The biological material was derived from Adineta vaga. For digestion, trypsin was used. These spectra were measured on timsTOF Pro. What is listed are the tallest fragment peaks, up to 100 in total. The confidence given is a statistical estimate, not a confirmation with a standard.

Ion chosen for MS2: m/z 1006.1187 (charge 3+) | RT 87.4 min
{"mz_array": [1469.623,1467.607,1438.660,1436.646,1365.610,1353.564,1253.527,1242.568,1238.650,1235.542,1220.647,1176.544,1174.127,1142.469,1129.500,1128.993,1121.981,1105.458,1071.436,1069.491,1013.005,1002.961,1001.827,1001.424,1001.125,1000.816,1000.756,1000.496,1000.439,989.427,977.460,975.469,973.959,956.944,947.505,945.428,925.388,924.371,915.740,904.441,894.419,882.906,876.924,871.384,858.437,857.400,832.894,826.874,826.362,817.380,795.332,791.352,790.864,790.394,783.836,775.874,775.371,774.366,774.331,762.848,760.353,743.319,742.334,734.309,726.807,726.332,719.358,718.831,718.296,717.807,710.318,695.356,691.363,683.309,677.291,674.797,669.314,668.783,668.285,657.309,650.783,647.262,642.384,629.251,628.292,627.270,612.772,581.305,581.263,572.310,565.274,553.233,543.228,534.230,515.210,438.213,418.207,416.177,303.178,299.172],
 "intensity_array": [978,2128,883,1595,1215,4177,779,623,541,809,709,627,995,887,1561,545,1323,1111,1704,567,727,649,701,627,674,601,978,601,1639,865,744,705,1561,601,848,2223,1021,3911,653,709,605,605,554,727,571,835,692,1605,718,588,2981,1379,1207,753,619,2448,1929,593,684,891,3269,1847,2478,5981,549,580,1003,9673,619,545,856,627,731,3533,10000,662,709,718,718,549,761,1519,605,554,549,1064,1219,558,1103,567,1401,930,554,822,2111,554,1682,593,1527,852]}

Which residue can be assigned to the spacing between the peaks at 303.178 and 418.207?
They sit 115.029 apart, and that matches aspartate (D) (residue mass 115.027).

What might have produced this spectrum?
1. SGTSEANLGQC(+57.02)FIAINPNAFEDDFDQR: 99%

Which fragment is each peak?
303.178 [y2], 418.207 [y3], 565.274 [y4], 795.332 [y6], 924.371 [y7], 1071.436 [y8], 1142.469 [y9], 1353.564 [y11], 677.291 [y11 2+], 1467.607 [y12], 734.309 [y12 2+], 790.864 [y13 2+], 826.362 [y14 2+], 882.906 [y15 2+], 1128.993 [y19 2+], 1242.568 [y21 2+], 647.262 [b7], 760.353 [b8], 817.380 [b9], 945.428 [b10], 1105.458 [b11], 1365.610 [b13], 1436.646 [b14], 668.285 [y11-H2O 2+], 668.783 [y11-NH3 2+], 1176.544 [y20-H2O 2+], 515.210 [b6-H2O], 629.251 [b7-H2O], 742.334 [b8-H2O], 743.319 [b8-NH3], 1000.439 [p-NH3 3+], 299.172 [internal-ANL]

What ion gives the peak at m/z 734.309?
It is y12 2+ at m/z 734.309: the last 12 residues (NPNAFEDDFDQR), charge 2+.

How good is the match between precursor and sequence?
Using the theoretical m/z of 1006.1174, one obtains an error of +1.3 ppm.

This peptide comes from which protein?
EF-hand domain-containing protein (XAT740_LOCUS2979, A0A813SVR4, Adineta ricciae), residues 427 to 453; it is shared, with other genes numbering 1.

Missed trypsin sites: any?
The peptide contains none.